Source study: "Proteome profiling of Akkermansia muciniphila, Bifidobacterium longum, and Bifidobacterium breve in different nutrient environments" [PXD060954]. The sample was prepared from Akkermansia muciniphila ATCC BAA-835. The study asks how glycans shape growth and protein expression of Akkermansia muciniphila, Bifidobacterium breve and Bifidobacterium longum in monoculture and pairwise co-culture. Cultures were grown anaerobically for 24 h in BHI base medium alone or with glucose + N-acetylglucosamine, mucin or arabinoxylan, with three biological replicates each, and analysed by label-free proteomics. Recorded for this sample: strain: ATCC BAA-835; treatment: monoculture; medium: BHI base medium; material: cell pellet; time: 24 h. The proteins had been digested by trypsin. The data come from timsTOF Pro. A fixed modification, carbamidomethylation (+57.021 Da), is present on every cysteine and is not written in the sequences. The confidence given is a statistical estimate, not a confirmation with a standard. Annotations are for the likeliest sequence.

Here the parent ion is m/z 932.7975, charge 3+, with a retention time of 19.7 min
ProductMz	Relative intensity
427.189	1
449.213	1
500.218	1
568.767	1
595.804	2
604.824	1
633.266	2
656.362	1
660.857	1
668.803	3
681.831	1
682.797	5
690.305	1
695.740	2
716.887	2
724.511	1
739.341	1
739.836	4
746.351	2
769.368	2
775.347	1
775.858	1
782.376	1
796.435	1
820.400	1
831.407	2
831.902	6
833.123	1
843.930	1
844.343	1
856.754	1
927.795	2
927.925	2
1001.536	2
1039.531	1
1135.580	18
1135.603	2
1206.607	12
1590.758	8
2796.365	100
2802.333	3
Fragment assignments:
mz,ion
1135.580,y10
1206.607,y11
716.887,y13^2+
856.754,y23^3+
633.266,b11^2+
682.797,b12^2+
739.341,b13^2+
1590.758,b14
831.407,b15^2+
2796.365,precursor
ID: VEVADSRDDYDVLIAPDGNILHVDR
Conf.: about even
Other possibilities: none close